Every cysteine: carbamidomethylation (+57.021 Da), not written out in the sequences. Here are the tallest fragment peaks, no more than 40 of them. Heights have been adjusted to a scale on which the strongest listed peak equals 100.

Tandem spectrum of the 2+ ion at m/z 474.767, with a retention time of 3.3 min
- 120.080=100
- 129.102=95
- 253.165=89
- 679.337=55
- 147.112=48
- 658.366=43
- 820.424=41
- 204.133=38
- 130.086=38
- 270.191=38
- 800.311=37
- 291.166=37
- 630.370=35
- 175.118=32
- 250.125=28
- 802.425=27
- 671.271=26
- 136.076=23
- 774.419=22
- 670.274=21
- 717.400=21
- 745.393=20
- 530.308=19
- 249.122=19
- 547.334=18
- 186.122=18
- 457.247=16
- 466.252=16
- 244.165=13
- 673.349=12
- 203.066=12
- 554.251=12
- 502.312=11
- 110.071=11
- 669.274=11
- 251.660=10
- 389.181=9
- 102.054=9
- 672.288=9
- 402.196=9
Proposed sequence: LRPYQSGK
ID confidence: 0.99
Not ruled out: none found
Calculated mass: 947.5189 Da
Share of listed intensity explained: 62%
Backbone bonds with an ion: 5 of 7
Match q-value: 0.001
Ions assigned: y1-H2O = 129.102; y1-NH3 = 130.086; imm. Y = 136.076; y1 = 147.112; y2-H2O = 186.122; y2 = 204.133; b2-NH3 = 253.165; b2 = 270.191; y3 = 291.166; int PYQ = 389.181; y4-NH3 = 402.196; parent-NH3(2+) = 466.252; a4 = 502.312; b4 = 530.308; a5 = 630.370; b5 = 658.366; y6 = 679.337; a6 = 717.400; b6 = 745.393; a7 = 774.419; b7 = 802.425

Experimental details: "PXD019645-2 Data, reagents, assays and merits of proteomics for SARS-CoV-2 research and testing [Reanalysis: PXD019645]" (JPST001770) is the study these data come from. Proteins were cut into peptides with trypsin. Run on Orbitrap Fusion Lumos.